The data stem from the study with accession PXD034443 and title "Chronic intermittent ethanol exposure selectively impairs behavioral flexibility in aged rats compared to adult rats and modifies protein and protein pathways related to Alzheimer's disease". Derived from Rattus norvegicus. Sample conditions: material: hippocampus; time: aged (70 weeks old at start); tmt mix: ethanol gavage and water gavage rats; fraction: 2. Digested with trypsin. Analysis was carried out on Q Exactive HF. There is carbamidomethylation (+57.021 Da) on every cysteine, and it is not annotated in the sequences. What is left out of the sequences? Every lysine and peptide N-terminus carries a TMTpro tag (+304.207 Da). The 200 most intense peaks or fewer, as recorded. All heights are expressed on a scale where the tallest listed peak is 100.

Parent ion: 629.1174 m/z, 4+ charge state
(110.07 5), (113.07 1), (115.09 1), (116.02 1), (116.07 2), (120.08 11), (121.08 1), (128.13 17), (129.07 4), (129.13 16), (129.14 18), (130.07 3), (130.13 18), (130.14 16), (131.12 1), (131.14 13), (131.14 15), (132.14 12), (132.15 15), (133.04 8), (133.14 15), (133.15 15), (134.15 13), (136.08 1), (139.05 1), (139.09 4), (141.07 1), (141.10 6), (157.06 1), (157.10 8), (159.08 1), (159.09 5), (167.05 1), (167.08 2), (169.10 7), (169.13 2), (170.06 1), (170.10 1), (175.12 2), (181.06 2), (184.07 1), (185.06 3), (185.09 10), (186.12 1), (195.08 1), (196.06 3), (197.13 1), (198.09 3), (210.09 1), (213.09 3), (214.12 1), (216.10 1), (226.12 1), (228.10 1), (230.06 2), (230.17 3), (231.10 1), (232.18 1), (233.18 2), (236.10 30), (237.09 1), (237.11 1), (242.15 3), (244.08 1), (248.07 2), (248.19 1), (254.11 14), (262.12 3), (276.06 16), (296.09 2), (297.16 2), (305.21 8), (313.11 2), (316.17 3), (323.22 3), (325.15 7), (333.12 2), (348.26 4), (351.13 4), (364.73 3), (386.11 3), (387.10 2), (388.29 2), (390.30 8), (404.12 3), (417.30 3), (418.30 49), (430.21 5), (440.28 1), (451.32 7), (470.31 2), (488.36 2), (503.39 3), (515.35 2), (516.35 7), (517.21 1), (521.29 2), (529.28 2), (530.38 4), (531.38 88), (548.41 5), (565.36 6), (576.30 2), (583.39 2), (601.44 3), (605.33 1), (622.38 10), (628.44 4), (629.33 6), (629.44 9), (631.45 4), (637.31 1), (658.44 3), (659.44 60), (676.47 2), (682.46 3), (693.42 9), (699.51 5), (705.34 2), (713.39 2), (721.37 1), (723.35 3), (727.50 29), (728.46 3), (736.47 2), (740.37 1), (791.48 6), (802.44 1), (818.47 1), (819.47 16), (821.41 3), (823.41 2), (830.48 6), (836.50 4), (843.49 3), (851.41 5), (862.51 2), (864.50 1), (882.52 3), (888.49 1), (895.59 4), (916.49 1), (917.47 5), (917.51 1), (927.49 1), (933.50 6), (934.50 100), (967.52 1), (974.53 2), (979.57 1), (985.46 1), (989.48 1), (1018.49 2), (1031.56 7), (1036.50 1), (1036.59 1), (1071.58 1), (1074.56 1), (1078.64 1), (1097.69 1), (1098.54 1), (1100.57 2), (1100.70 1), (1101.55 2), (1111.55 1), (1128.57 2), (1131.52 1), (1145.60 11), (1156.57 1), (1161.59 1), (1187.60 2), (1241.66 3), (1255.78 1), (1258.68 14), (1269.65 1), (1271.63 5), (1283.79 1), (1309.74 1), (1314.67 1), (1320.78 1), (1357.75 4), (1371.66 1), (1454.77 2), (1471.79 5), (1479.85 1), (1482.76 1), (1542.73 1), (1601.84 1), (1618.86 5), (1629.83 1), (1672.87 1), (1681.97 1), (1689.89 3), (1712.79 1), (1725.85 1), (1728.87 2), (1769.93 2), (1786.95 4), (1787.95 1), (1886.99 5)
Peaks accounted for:
451.32,y1 +K
565.36,y2 +N
622.38,y3 +G
693.42,y4 +A
830.48,y5 +H
917.51,y6 +S
974.53,y7 +G
1031.56,y8 +G
1145.60,y9 +N
1258.68,y10 +I
1357.75,y11 +V
1471.79,y12 +N
1618.86,y13 +F
1689.89,y14 +A
1786.95,y15 +P
418.30,b1 +I
531.38,b2 +L
727.50,b4 +PV
895.59,b6 +PA
1255.78,b9 +FNV
1128.57,y9-NH3
1241.66,y10-NH3
1454.77,y12-NH3
1601.84,y13-NH3
1672.87,y14-NH3
1769.93,y15-NH3
390.30,a1
503.39,a2
699.51,a4
129.07,int. AG
141.10,int. PA-CO
169.10,int. PA
169.13,int. PV-CO
186.12,int. NV-CO
197.13,int. PV
214.12,int. NV
262.12,int. FN
316.17,int. PAF
430.21,int. PAFN
529.28,int. PAFNV
110.07,immonium H
120.08,immonium F
305.21,intact tag
128.13,reporter
129.13,reporter
129.14,reporter
130.13,reporter
130.14,reporter
131.14,reporter
131.14,reporter
132.14,reporter
132.15,reporter
133.14,reporter
133.15,reporter
134.15,reporter
121.08,immonium F M+1
170.10,int. PA M+1
1787.95,y15 M+1
Suggested sequence: ILPVPAFNVINGGSHAGNK (0.99)
Mods: only the fixed ones; Share of listed intensity explained: 50%; Backbone bonds with an ion: 17 of 18; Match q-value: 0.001; Cleavage: one end was not made by the enzyme